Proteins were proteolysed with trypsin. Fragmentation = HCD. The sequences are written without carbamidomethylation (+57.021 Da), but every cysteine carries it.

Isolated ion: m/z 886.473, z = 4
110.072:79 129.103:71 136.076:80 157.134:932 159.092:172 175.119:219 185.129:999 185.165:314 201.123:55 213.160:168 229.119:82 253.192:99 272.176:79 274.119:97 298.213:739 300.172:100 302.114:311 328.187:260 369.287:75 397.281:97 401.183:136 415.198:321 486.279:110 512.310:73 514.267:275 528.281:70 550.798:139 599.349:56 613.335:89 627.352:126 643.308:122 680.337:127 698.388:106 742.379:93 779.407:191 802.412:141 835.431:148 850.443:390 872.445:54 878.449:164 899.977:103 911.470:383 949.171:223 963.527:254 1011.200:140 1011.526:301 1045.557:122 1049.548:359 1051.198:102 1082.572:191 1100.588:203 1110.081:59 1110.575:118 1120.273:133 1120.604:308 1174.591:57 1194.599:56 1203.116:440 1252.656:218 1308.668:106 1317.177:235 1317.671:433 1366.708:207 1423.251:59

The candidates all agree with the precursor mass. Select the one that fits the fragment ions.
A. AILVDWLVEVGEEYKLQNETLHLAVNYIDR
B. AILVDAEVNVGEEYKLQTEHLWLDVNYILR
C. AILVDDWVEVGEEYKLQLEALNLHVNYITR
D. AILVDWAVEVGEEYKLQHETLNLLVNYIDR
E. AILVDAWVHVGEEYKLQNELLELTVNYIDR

Best fit: A

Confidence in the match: 99%
Peaks accounted for:
* 110.072 = imm. H
* 136.076 = imm. Y
* 157.134 = a2
* 159.092 = imm. W
* 175.119 = y1
* 185.129 = b2
* 185.165 = internal LV-CO
* 201.123 = internal VE-CO
* 213.160 = internal LV
* 229.119 = internal VE
* 272.176 = internal WL-CO
* 274.119 = internal DW-CO
* 298.213 = b3
* 300.172 = internal WL
* 302.114 = internal DW
* 328.187 = internal LVD
* 369.287 = a4
* 397.281 = b4
* 401.183 = internal VDW
* 415.198 = internal DWL
* 512.310 = b5
* 514.267 = internal LVDW
* 528.281 = internal WLVE
* 550.798 = y9++
* 680.337 = y5
* 698.388 = b6
* 779.407 = y6
* 802.412 = y20+++
* 835.431 = y21+++
* 850.443 = y7
* 878.449 = y22+++
* 899.977 = y15++
* 911.470 = y23+++
* 949.171 = y24+++
* 963.527 = y8
* 1011.200 = y25+++
* 1011.526 = y25+++ M+1
* 1045.557 = y17++
* 1049.548 = y26+++
* 1082.572 = y27+++
* 1100.588 = y9
* 1110.081 = y18++
* 1110.575 = y18++ M+1
* 1174.591 = y19++
* 1194.599 = y20-NH3++
* 1203.116 = y20++
* 1252.656 = y21++
* 1308.668 = y22-NH3++
* 1317.177 = y22++
* 1317.671 = y22++ M+1
* 1366.708 = y23++
* 1423.251 = y24++